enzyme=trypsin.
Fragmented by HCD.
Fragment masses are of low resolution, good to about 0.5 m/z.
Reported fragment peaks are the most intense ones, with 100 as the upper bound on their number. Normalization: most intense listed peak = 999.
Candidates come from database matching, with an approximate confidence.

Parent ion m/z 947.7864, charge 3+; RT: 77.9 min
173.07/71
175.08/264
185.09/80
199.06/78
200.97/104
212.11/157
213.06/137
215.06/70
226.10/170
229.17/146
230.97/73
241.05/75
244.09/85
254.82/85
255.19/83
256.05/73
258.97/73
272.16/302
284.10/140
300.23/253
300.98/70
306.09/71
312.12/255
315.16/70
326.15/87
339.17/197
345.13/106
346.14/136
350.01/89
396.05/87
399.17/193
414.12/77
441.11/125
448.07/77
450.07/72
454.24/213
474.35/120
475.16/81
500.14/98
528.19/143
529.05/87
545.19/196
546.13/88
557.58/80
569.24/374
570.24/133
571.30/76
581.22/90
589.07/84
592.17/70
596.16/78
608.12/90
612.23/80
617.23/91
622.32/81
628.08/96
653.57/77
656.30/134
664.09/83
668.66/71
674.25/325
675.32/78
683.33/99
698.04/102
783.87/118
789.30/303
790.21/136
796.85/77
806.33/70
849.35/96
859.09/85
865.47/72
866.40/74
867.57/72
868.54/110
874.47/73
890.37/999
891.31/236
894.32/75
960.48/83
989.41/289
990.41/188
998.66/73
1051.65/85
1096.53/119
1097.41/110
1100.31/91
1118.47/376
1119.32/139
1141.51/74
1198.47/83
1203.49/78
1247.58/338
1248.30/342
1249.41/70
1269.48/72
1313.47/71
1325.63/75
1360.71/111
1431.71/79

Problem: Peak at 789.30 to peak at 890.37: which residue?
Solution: gap=101.07; residue=threonine (T); residue mass=101.05

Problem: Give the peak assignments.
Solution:
m/z 173.07: y3^2
m/z 175.08: y1
m/z 272.16: a2
m/z 300.23: b2
m/z 345.13: y3
m/z 399.17: b3
m/z 474.35: y4
m/z 528.19: b4
m/z 545.19: y5
m/z 546.13: y5 13C
m/z 656.30: y6-18
m/z 674.25: y6
m/z 675.32: y6 13C
m/z 698.04: b12^2
m/z 789.30: y7
m/z 790.21: y7 13C
m/z 849.35: b7-17
m/z 866.40: b7
m/z 890.37: y8
m/z 891.31: y8 13C
m/z 989.41: y9
m/z 990.41: y9 13C
m/z 1096.53: b9
m/z 1118.47: y10
m/z 1119.32: y10 13C
m/z 1247.58: y11
m/z 1360.71: y12

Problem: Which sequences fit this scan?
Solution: WLVEPQIDDPNSSLEEVTDEAEAVR
Confidence: 0.99
Other candidates: none in contention